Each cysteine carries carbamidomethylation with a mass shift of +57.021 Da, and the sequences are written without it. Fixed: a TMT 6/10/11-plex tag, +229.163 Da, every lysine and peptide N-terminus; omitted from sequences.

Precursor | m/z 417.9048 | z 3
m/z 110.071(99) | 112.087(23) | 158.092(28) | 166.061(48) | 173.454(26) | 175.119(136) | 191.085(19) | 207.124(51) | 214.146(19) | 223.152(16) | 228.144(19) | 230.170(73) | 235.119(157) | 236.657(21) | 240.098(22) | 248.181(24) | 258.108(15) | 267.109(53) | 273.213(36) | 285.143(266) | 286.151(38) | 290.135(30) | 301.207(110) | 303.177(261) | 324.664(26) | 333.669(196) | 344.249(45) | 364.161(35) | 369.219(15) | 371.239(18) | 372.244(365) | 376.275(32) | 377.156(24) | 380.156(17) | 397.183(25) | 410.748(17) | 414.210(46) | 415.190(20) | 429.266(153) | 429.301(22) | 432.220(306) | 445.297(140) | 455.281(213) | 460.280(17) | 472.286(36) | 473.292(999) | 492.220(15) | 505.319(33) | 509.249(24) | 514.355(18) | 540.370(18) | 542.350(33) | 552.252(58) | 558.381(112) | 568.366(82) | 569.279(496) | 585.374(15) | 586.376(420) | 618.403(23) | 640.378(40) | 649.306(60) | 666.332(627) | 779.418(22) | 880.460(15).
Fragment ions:
473.292,b(3)
666.332,y(5)
569.279,y(4)
586.376,b(4)
372.244,b(2)
432.220,y(3)
285.143,y(4)++
303.177,y(2)
455.281,b(3)-H2O
333.669,y(5)++
235.119,internal PH
445.297,a(3)
175.119,y(1)
558.381,a(4)
301.207,b(1)
110.071,Imm-H
568.366,b(4)-H2O
230.170,intact tag
649.306,y(5)-NH3
552.252,y(4)-NH3
267.109,internal HE
207.124,internal PH-CO
414.210,y(3)-H2O
344.249,a(2)
286.151,y(2)-NH3
273.213,a(1)
364.161,internal PHE
158.092,y(1)-NH3
324.664,y(5)-H2O++
112.087,Imm-R-NH3
779.418,y(6)
240.098,internal EQ-H2O
415.190,y(3)-NH3
410.748,b(6)++
258.108,internal EQ
492.220,internal PHEQ
880.460,y(7)
Shortlist:
* AATLPHEQR, probability 99%
PTMs: only the fixed ones | Molecular formula: C51[13C]4H91N16[15N]O16 | Mass error: -0.7 ppm | Intensity explained: 88% | Bonds covered: 8 of 8 | From protein: Alpha- and gamma-adaptin-binding protein p34 (AAGAB, Q6PD74) | Residues: 276-284 | Observed mass: 1250.693 Da

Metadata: Material from Homo sapiens was analysed. The protease here was trypsin. Fragmentation was carried out by HCD, with Orbitrap Fusion as the instrument.